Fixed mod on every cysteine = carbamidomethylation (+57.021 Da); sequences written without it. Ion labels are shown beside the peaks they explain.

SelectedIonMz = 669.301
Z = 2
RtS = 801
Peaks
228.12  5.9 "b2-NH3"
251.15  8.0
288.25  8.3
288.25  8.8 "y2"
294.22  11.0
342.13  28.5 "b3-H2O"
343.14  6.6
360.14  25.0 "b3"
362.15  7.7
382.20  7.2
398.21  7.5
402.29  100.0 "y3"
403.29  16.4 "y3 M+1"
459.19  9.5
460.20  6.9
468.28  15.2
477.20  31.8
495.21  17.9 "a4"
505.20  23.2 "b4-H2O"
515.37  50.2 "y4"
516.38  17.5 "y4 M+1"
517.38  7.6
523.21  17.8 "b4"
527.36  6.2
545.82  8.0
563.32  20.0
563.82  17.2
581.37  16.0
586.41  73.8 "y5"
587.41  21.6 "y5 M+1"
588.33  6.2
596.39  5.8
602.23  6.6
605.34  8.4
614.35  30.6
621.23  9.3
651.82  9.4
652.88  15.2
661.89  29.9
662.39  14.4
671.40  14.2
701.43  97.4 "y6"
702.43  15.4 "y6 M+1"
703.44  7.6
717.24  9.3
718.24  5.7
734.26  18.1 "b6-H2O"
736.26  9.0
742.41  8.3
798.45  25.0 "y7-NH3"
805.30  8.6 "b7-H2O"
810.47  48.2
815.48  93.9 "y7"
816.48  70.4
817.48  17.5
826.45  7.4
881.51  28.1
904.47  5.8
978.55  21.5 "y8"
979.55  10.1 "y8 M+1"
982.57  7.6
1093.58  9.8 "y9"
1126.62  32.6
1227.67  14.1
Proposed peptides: {"EDDYNDAINIR": "very strong, 99%"}
Formula: C55H84N16O23; Calculated monoisotopic mass: 1336.5895 Da; Explained intensity: 53%; Bond coverage: 8 of 10; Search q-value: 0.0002; Protein: Ypt/Rab-type GTPase YPT7 (YPT7, P32939); Species: Saccharomyces cerevisiae; Precursor neutral mass: 1336.587 Da; Specificity: one end was not made by the enzyme

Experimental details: The origin of the sample is Saccharomyces cerevisiae. Experimental condition: strain: BY4741; material: isolated vacuoles; genotype: wild type; time: stationary phase. The digestion used trypsin. Expect fragment mass errors of up to 0.5 m/z.